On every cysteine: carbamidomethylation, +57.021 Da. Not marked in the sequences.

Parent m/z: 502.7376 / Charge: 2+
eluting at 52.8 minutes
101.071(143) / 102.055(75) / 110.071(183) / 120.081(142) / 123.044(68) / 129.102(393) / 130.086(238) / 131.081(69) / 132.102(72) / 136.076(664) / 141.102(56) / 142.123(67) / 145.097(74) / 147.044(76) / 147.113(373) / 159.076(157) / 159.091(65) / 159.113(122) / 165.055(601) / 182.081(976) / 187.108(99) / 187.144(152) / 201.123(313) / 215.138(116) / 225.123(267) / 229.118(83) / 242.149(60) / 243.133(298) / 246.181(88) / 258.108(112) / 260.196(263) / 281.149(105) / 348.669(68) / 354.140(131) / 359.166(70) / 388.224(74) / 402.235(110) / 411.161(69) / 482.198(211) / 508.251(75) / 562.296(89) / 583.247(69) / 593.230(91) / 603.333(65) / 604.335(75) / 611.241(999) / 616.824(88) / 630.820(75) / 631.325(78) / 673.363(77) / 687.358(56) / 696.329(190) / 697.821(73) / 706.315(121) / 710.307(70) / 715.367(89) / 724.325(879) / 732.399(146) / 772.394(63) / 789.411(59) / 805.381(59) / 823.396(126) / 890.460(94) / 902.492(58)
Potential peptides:
#1 TDHGAEIVY [0.99]
Modified residues: none
Formula: C44H65N11O16
Calculated mass: 1003.4611 Da
Precursor error: -0.4 ppm
Cleavages seen: 6 of 8
Termini: one end was not made by the enzyme
Assignments:
  102.055 immonium E
  110.071 immonium H
  136.076 immonium Y
  182.081 y1
  215.138 internal EI-CO
  225.123 internal EI-H2O
  243.133 internal EI
  258.108 internal GAE
  281.149 y2
  354.140 b3
  411.161 b4
  482.198 b5
  583.247 a6
  593.230 b6-H2O
  611.241 b6
  696.329 a7
  706.315 b7-H2O
  724.325 b7
  805.381 b8-H2O
  823.396 b8

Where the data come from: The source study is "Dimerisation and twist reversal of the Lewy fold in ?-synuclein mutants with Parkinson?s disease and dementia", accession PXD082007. The sample is from Homo sapiens. Experimental condition: material: brain; extract: sarkosyl-insoluble fraction; method: label-free LC-MS/MS, Q Exactive Plus. Digested with trypsin. The fragmentation method was HCD.